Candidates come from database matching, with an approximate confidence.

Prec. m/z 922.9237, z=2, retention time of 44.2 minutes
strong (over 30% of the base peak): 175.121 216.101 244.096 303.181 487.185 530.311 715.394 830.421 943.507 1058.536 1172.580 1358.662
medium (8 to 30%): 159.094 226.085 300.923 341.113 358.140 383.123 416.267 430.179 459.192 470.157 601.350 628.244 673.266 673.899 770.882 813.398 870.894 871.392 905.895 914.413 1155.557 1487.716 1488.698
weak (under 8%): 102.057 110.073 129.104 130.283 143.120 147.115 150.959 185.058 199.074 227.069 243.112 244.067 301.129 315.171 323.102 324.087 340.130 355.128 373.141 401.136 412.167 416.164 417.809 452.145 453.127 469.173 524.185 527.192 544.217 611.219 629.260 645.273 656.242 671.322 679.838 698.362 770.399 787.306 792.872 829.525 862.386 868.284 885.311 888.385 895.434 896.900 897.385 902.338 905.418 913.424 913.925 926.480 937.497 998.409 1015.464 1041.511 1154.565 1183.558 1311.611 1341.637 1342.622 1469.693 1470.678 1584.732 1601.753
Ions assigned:
ion	m/z
y1	175.121
y2	303.181
y3	416.267
y4	530.311
y5	601.350
y6	715.394
y7	830.421
y8	943.507
y9	1058.536
y10	1172.580
y11	1358.662
y11++	679.838
y12	1487.716
y13	1601.753
b2	244.096
b3	358.140
b4	487.185
b5	673.266
b6	787.306
b7	902.338
y6-NH3	698.362
y7-NH3	813.398
y8-NH3	926.480
y9-NH3	1041.511
y10-H2O	1154.565
y10-NH3	1155.557
y11-NH3	1341.637
y11-NH3++	671.322
y12-H2O	1469.693
y12-NH3	1470.678
y13-NH3	1584.732
y13-NH3++	792.872
b2-H2O	226.085
b2-NH3	227.069
b3-H2O	340.130
b3-NH3	341.113
b4-H2O	469.173
b4-NH3	470.157
b5-NH3	656.242
b7-NH3	885.311
a2	216.101
a4	459.192
a5	645.273
precursor-H2O++	913.925
precursor-NH3++	914.413
internal-ENE-H2O	355.128
internal-ENE	373.141
internal-NEW-H2O	412.167
internal-WND	416.164
internal-NEW	430.179
E immonium	102.057
W immonium	159.094
Proposed peptides:
  NENEWNDLDNANLQR	99%
Chemical formula: C75H113N25O30 | Error: +13.2 ppm | Explained intensity: 80% | Backbone bonds with an ion: 13 of 14 | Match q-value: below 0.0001 | Observed mass: 1843.833 Da | Order taken from the database: N1-E2

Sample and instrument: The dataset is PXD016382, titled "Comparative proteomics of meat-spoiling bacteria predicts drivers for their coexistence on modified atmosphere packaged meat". Peptides were generated by digestion with trypsin. Instrument: Q Exactive HF-X; fragmentation: HCD.